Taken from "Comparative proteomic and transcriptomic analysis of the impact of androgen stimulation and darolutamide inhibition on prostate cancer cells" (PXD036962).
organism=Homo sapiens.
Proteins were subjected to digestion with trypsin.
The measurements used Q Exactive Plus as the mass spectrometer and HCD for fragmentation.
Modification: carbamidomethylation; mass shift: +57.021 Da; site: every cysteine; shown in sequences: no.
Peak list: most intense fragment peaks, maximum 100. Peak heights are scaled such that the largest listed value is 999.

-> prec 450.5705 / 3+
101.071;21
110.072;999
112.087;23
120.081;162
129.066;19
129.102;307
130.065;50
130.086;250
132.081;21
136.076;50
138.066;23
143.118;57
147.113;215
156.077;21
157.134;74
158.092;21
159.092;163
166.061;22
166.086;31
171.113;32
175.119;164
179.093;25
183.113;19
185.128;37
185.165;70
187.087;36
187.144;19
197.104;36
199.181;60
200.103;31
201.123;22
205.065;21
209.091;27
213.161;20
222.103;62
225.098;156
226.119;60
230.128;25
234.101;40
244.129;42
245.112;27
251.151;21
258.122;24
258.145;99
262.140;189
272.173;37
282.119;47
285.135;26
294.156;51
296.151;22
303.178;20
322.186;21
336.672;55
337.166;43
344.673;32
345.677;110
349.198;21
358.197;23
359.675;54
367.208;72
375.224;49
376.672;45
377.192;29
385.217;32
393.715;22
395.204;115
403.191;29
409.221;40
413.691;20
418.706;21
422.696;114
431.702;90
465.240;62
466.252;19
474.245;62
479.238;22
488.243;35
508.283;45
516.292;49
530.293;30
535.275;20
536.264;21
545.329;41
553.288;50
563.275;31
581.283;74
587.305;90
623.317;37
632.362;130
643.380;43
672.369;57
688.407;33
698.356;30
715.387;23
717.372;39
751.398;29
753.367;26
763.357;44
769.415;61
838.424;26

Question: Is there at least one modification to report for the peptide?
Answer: No modifications to list.

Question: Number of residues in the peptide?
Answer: It has 12 residues.

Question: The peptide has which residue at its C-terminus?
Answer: Residue: lysine (K).

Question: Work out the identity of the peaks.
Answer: 147.113: y1 +K, 262.140: y2 +D, 375.224: y3 +I, 545.329: y5 +GL, 632.362: y6 +S, 769.415: y7 +H, 385.217: y7²⁺, 225.098: b2 +HS, 282.119: b3 +G, 395.204: b4 +L, 581.283: b5 +W, 359.675: b6²⁺ +H, 403.191: b7²⁺ +S, 431.702: b8²⁺ +G, 488.243: b9²⁺ +L, 129.102: y1-H2O, 130.086: y1-NH3, 244.129: y2-H2O, 245.112: y2-NH3, 358.197: y3-NH3, 377.192: b4-H2O, 563.275: b5-H2O, 422.696: b8-H2O²⁺, 479.238: b9-H2O²⁺, 197.104: a2, 367.208: a4, 553.288: a5, 143.118: int. GL-CO, 171.113: int. GL, 258.145: int. SGL, 110.072: H immonium, 159.092: W immonium

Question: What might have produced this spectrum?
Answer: HSGLWHSGLIDK
Confidence: 0.99